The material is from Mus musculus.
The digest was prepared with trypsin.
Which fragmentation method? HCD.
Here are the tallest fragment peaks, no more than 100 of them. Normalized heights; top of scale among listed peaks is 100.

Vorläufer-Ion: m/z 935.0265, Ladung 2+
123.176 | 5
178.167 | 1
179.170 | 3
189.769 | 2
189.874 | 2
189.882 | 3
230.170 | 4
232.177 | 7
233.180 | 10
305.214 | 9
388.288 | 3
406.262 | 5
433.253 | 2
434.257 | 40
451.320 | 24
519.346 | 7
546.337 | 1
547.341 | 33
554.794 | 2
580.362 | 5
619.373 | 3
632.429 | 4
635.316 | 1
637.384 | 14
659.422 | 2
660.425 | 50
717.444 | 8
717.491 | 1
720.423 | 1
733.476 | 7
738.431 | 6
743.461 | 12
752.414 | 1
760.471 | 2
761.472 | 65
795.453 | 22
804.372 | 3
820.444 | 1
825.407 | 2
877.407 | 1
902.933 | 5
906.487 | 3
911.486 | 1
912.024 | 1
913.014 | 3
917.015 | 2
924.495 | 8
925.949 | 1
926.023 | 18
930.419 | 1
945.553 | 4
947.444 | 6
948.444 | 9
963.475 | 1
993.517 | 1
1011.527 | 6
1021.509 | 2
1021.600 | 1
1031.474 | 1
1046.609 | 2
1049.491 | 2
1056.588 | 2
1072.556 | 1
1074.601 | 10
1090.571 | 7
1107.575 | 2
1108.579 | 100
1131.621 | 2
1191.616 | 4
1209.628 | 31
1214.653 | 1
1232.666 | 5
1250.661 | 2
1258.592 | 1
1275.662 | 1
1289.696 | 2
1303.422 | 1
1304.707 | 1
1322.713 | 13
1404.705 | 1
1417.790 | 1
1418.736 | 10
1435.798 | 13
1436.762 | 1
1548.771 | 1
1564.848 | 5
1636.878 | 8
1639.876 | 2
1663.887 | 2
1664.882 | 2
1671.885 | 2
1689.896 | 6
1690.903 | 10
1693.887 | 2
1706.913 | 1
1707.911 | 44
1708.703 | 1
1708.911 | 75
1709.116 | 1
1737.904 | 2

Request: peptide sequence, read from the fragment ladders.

Neutral precursor mass: 1868.038 Da, from m/z 935.0265 at charge 2+.

With water plus a proton (19.018) as the starting point, the y ladder from the C-terminus reads:
y1 451.320: +432.302 = K(+304.21)
y2 580.362: +129.042 = E
y3 637.384: +57.022 = G
y4 738.431: +101.047 = T
y5 795.453: +57.022 = G
y6 924.495: +129.042 = E
y7 1011.527: +87.032 = S
y8 1108.579: +97.052 = P
y9 1209.628: +101.049 = T
y10 1322.713: +113.085 = L/I
y11 1435.798: +113.085 = L/I
MH+ minus the last y ion: 433.25 = E with the terminal +304.21

b ions read from the N-terminal end; the starting point is a proton (1.007):
b1 434.257: +433.250 = E with the terminal +304.21
b2 547.341: +113.084 = L/I
b3 660.425: +113.084 = L/I
b4 761.472: +101.047 = T
b6 945.553: +184.081 = possibly P + S
b7 1074.601: +129.048 = E
b8 1131.621: +57.020 = G
b9 1232.666: +101.045 = T
b10 1289.696: +57.030 = G
b11 1418.736: +129.040 = E
Gap between the last b ion and the whole peptide (MH+, less water): 432.30 = K(+304.21)

Matched to [TMTpro]-ELLTPSEGTGEK[TMTpro], 1868.039 Da calc. The ladders do not distinguish L from I.

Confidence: 0.99
Annotation:
y8	1108.58
b4	761.47
b3	660.43
b1	434.26
b2	547.34
y9	1209.63
y1	451.32
y5	795.45
parent-H2O++	926.02
y3	637.38
y11	1435.80
y10	1322.71
b4-H2O	743.46
b11	1418.74
b7	1074.60
tag ion	305.21
y6	924.50
y8-H2O	1090.57
a2	519.35
a4	733.48
y4	738.43
y7	1011.53
y2	580.36
b9	1232.67
a1	406.26
b6	945.55
y9-H2O	1191.62
a3	632.43
y6-H2O	906.49
y3-H2O	619.37
b8	1131.62
b10	1289.70
y8++	554.79
b7-H2O	1056.59
a7	1046.61
y7-H2O	993.52
b9-H2O	1214.65
y10-H2O	1304.71
y4-H2O	720.42
y11-H2O	1417.79